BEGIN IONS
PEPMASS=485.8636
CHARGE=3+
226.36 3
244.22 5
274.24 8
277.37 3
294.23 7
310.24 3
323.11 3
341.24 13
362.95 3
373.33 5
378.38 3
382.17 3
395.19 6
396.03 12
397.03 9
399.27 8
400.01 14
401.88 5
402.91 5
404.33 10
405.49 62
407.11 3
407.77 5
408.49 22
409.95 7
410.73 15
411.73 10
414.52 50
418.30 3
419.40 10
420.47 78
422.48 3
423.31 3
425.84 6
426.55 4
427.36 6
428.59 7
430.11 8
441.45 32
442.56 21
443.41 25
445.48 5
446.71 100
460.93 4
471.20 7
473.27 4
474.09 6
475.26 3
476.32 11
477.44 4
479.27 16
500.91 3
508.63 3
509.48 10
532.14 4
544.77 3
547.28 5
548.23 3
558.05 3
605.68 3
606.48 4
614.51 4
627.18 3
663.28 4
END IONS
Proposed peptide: FVS[+79.9663]SGSGGGYGGGMR
Chance of being right: 50%
Also possible: FVSS[+79.9663]GSGGGYGGGMR, 30%; FVSSGS[+79.9663]GGGYGGGMR, 5%; anything else, 15%
The fragments leave the site open.
Measured neutral mass: 1454.569 Da
Fragment ions (first sequence): 420.47 y4; 441.45 b10-H3PO4++; 408.49 b9++; 396.03 b3-H2O

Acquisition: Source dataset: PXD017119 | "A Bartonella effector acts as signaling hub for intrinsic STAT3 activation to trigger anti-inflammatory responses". The biological source of the sample is Mus musculus. Recorded for this sample: strain: JAWS II; extract: TiO2 phosphopeptide enrichment. Instrument: LTQ Orbitrap Elite. The fragment scans are low resolution (about ±0.5 m/z).